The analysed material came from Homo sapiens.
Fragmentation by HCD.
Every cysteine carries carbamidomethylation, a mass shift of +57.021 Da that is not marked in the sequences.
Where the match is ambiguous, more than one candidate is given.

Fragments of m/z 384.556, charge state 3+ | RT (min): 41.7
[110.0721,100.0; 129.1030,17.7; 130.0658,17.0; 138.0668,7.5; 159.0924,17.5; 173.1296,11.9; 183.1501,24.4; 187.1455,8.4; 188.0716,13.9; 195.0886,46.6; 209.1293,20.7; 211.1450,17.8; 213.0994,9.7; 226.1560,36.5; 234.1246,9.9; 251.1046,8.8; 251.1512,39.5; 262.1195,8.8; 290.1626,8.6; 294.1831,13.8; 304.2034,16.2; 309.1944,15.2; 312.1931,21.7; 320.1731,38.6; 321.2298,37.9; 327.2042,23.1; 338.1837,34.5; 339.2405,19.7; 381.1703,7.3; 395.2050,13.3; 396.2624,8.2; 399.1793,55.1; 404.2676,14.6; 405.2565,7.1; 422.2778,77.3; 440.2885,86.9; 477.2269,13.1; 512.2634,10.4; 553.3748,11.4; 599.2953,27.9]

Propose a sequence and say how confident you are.
KPLTLSLHGW
Match confidence: confident
Lower-ranked matches: none in contention

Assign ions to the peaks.
  110.0721 H immonium
  440.2885 b(4)
  422.2778 b(4)-H2O
  399.1793 y(3)
  195.0886 HG internal
  251.1512 LH internal
  320.1731 SLH-H2O internal
  321.2298 b(3)-H2O
  226.1560 b(2)
  338.1837 SLH internal
  599.2953 y(5)
  183.1501 PL-CO internal
  312.1931 b(6)-NH3++
  209.1293 b(2)-NH3
  339.2405 b(3)
  211.1450 PL internal
  159.0924 W immonium
  395.2050 SLHG internal
  553.3748 b(5)
  512.2634 y(4)
  262.1195 y(2)
  381.1703 y(3)-H2O

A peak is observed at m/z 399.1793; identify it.
m/z 399.1793 is due to y(3), that is, the last 3 residues (HGW), charge 1+.